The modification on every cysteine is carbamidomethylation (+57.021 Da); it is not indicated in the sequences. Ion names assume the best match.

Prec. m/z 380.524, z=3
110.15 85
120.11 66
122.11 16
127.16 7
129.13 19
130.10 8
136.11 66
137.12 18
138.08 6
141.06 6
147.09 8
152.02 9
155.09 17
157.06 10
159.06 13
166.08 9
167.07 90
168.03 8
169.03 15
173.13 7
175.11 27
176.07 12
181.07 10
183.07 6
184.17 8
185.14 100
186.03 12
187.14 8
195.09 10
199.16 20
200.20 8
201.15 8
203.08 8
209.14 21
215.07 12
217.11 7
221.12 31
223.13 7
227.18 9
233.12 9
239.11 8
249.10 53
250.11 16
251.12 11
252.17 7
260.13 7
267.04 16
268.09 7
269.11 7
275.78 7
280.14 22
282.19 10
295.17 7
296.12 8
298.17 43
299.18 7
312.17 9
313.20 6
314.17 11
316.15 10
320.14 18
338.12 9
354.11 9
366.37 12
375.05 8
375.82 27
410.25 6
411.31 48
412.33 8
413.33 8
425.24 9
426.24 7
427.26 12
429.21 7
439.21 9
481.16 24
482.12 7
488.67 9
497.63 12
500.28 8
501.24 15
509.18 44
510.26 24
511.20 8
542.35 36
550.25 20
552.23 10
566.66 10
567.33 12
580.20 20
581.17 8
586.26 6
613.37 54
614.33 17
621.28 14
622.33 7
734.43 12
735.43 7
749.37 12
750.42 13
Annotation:
y1: 185.14
y2: 298.17
y3: 411.31
y4: 542.35
y5: 613.37
y6: 750.42
y6++: 375.82
y1-H2O: 167.07
b4-H2O: 509.18
a2: 233.12
Imm-H: 110.15
y3 isotope: 412.33
y5 isotope: 614.33
Shortlist: {"EMEHAMLIR(+10)": 0.99}
Mods: a heavy SILAC label on R9
Calculated monoisotopic mass: 1138.5503 Da
Organism: Homo sapiens
Observed mass: 1138.550 Da

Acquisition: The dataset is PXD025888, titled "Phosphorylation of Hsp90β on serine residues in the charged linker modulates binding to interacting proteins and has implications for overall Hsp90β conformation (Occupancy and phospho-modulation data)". Sample from Homo sapiens. Instrument = Orbitrap Fusion. The fragment scans are low resolution (about ±0.5 m/z).